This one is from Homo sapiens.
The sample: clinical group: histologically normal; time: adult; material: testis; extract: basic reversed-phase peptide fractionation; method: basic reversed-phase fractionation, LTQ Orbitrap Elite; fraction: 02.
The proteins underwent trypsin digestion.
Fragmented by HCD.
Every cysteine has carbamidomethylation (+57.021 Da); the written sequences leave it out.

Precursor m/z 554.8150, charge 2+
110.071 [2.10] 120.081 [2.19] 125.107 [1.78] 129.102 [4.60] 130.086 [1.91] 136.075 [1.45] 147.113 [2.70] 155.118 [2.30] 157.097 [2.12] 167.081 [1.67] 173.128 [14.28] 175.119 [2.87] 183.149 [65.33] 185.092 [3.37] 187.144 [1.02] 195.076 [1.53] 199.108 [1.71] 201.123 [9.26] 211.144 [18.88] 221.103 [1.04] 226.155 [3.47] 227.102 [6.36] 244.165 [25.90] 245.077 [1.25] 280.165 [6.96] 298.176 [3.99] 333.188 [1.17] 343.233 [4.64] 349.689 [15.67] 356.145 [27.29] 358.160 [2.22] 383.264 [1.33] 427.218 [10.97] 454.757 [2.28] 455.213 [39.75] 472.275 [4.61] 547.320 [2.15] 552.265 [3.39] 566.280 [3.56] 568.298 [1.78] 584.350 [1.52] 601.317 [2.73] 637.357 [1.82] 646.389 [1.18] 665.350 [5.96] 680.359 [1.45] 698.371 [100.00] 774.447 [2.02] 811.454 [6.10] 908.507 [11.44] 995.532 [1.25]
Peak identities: y1-H2O at 129.10 | y1-NH3 at 130.09 | y1 at 147.11 | internal SP-CO at 157.10 | internal SP-H2O at 167.08 | a2 at 173.13 | internal PI-CO at 183.15 | internal SP at 185.09 | internal PE-CO at 199.11 | b2 at 201.12 | internal PI at 211.14 | y2-H2O at 226.16 | internal PE at 227.10 | y2 at 244.17 | b3-H2O at 280.17 | b3 at 298.18 | y3 at 343.23 | y6++ at 349.69 | internal PEE at 356.15 | internal EEV at 358.16 | y8++ at 454.76 | internal PEEV at 455.21 | y4 at 472.28 | internal PEEVP at 552.27 | internal PIPEE at 566.28 | y5 at 601.32 | b6 at 637.36 | internal PIPEEV at 665.35 | y6-H2O at 680.36 | y6 at 698.37 | y7 at 811.45 | y8 at 908.51 | y9 at 995.53
Candidates:
1. LSPIPEEVPK [99%]
Molecular formula: C51H85N11O16
Mass error: -1.9 ppm
Intensity explained: 91%
Neutral mass: 1107.615 Da
Stretches of unproven order: none